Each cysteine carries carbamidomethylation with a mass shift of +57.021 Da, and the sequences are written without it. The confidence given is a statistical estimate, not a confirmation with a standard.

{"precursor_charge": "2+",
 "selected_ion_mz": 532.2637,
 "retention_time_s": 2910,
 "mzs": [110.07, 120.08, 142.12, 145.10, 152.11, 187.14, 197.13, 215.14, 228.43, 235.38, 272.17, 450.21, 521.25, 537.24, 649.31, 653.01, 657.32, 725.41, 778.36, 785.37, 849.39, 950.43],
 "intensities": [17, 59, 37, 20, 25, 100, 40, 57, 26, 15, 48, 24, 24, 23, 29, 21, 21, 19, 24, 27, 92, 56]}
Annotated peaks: y3 +HFF 450.21, y4 +A 521.25, y5 +Q 649.31, y6 +E 778.36, y7 +A 849.39, y8 +T 950.43, b2 +LT 215.14, b2-H2O 197.13, a2 187.14, H immonium 110.07, F immonium 120.08
Possible sequences: {"LTAEQAHFF": "99%"}
Modifications: none
Calculated mass: 1062.5134 Da
Share of listed intensity explained: 65%
Bonds covered: 6 of 8
Protein: Laminin subunit alpha-5 (Lama5, F1MAN8)
Residues: 1179-1187
Observed mass: 1062.513 Da
Cleavage: one end was not made by the enzyme
Order taken from the database: H7-F9

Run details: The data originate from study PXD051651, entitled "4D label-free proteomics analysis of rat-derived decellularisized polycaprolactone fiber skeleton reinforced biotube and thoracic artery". Sampled organism(s): Rattus norvegicus. Conditions of this sample: material: decellularized polycaprolactone fiber reinforced biotube. Protein cleavage by trypsin. Peptides were fragmented with HCD and the spectra were recorded on Orbitrap Fusion.